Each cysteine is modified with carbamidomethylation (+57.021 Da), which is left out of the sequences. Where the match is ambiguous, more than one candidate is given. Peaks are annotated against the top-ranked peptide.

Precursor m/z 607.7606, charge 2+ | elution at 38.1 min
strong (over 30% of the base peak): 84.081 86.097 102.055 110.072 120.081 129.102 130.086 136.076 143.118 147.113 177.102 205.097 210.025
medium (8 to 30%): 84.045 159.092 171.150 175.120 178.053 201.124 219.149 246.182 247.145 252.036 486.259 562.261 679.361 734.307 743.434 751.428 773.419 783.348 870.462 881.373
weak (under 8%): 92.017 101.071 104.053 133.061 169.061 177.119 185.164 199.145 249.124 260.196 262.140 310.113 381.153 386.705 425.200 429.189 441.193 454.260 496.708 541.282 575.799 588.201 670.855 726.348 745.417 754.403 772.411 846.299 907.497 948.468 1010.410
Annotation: 84.045 immonium E-H2O, 84.081 immonium K-NH3, 102.055 immonium E, 110.072 immonium H, 120.081 immonium F, 129.102 y1-H2O, 130.086 y1-NH3, 136.076 immonium Y, 147.113 y1, 177.102 a2, 205.097 b2, 262.140 y2, 310.113 int(GDH), 425.200 y3, 441.193 y7++, 496.708 y8-H2O++, 562.261 y4, 734.307 y6, 881.373 y7, 1010.410 y8
Candidate: GFEFGDHYDK
Estimated probability: 0.99
Monoisotopic mass: 1213.5040 Da
Intensity explained: 55%
Bond coverage: 7 of 9
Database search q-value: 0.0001

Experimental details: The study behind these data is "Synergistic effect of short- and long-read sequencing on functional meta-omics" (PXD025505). Conditions of this sample: organism: human gut metagenome; material: feces; clinical group: healthy; extract: protein fraction from sequential DNA/RNA/protein extraction, in-gel tryptic digest. The proteins had been digested by trypsin. Instrument | Q Exactive HF.